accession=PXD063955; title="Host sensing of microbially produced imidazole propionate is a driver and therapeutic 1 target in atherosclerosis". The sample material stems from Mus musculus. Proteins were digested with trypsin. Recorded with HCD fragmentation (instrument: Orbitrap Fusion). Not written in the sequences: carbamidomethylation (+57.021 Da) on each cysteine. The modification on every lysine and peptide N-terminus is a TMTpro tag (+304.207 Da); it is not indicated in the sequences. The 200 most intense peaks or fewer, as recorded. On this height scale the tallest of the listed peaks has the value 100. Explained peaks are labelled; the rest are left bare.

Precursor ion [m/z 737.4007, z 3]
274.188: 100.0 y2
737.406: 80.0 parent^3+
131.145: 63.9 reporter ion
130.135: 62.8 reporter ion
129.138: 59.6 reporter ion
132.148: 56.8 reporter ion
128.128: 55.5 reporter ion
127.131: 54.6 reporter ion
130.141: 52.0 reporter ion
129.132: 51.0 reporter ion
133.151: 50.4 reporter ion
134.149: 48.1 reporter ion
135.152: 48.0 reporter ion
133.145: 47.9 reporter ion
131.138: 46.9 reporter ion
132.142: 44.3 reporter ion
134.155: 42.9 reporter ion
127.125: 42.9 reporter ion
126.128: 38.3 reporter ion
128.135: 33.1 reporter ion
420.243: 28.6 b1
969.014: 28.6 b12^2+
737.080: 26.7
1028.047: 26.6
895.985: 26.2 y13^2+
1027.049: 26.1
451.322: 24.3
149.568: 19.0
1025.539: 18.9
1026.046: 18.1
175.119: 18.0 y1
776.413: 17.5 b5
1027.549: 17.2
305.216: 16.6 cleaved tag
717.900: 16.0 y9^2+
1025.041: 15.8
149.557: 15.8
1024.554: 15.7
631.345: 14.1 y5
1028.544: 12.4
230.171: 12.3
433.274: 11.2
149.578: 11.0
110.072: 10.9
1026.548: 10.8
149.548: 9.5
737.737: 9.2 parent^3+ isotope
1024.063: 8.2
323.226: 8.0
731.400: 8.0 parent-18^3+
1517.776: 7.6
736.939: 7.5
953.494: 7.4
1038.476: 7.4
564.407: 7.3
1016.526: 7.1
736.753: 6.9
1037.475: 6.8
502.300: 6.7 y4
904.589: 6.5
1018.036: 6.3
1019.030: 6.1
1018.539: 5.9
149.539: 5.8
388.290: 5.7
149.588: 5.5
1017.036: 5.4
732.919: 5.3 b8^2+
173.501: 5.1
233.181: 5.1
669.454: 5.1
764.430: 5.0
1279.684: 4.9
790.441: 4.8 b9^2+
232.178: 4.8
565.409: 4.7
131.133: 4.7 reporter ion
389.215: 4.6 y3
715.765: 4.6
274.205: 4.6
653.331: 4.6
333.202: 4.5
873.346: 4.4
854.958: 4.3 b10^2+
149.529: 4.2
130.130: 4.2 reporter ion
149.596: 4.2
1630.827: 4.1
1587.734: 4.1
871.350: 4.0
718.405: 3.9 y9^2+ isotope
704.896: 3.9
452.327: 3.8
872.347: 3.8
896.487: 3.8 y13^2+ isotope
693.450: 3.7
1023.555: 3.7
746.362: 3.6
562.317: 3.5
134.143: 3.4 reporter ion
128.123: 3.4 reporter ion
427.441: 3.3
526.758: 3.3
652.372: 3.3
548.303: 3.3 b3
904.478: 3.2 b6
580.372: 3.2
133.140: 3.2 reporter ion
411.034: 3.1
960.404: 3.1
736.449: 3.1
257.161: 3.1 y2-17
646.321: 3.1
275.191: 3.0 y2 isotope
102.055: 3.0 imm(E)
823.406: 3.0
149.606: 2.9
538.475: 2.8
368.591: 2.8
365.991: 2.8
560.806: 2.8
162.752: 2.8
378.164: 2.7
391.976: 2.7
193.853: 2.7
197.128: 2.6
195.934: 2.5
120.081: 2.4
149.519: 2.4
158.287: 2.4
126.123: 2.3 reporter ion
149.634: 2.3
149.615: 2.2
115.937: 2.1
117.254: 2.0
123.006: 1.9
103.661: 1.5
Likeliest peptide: N[+0.9840]GALDQQKDELDVR (99%)
Elemental formula: C81[13C]14H158N22[15N]4O33; Error: -1.5 ppm; Matched intensity: 69%; Cleavages seen: 10 of 13; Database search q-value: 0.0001; Protein: Nucleoprotein TPR (Tpr, F6ZDS4); Protein positions: 1655-1668; Organism: Mus musculus; Neutral mass: 2209.180 Da; Residues whose order the peaks leave open: G2-A3, L4-D5, Q7-K8